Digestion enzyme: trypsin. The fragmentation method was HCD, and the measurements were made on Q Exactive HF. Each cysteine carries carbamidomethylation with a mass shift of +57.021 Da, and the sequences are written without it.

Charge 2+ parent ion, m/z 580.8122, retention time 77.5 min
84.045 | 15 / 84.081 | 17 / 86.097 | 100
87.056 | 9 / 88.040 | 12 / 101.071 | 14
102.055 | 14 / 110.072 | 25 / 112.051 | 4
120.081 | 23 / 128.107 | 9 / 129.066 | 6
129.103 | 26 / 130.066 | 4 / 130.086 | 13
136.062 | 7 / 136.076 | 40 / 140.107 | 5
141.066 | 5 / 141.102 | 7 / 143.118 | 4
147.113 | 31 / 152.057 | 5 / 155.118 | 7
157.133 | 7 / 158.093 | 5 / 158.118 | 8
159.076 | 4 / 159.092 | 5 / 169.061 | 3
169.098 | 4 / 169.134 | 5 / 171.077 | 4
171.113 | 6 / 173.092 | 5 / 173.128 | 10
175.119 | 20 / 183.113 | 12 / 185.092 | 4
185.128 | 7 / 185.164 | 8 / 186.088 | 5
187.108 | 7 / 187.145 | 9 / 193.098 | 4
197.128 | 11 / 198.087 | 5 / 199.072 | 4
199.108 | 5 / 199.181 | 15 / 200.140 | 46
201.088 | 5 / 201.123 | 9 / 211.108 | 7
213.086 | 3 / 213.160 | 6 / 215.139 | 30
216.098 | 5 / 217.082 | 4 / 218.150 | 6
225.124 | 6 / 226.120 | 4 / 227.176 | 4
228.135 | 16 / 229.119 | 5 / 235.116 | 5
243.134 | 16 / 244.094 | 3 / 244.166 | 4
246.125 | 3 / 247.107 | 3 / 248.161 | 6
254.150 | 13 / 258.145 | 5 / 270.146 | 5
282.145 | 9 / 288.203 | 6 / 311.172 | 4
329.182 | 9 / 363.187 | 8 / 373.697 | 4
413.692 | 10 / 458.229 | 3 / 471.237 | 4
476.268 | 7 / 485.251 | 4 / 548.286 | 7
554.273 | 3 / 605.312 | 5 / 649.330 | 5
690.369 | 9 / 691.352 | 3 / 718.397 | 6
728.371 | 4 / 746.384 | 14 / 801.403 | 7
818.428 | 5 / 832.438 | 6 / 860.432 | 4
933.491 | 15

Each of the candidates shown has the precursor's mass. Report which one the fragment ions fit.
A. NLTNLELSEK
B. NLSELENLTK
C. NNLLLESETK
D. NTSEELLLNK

Pick A, NLTNLELSEK. The b and y ion matches total 9 for A, 4 for B, 2 for C and 2 for D.

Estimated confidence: near certain
What each peak is:
- y1, 147.113
- y3, 363.187
- y4, 476.268
- y5, 605.312
- y6, 718.397
- y7, 832.438
- y8, 933.491
- b2, 228.135
- b3, 329.182
- y1-H2O, 129.103
- y1-NH3, 130.086
- y2-H2O, 258.145
- b2-NH3, 211.108
- b3-H2O, 311.172
- a1, 87.056
- a2, 200.140
- E-H2O immonium, 84.045
- K-NH3 immonium, 84.081
- L/I immonium, 86.097
- E immonium, 102.055